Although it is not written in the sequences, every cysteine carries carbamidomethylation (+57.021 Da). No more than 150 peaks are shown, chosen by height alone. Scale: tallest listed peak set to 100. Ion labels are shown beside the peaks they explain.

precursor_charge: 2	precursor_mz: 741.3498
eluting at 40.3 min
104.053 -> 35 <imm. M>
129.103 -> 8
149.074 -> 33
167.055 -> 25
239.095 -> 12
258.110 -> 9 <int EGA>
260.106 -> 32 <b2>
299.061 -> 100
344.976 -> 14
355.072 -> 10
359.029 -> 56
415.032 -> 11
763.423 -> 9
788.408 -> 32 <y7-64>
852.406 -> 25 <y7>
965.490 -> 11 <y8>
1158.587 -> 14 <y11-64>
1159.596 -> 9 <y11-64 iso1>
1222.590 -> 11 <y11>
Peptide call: MQEGALSLM[+15.9949]QMAR (45%) or MQEGALSLMQM[+15.9949]AR (45%)
The site of the modification is ambiguous.
Source protein: Acetyl-coenzyme A carboxylase carboxyl transferase subunit beta (accD, B8H660) | Species: Caulobacter vibrioides | Measured neutral mass: 1480.685 Da

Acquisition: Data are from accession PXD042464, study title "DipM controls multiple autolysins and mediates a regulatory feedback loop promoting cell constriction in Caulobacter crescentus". The material is from Caulobacter vibrioides. Sample conditions: strain: NA1000 derivative; material: cells; extract: anti-FLAG co-immunoprecipitation after formaldehyde crosslinking. Proteolytic enzyme: trypsin. Instrument: Q Exactive Plus; fragmentation: HCD.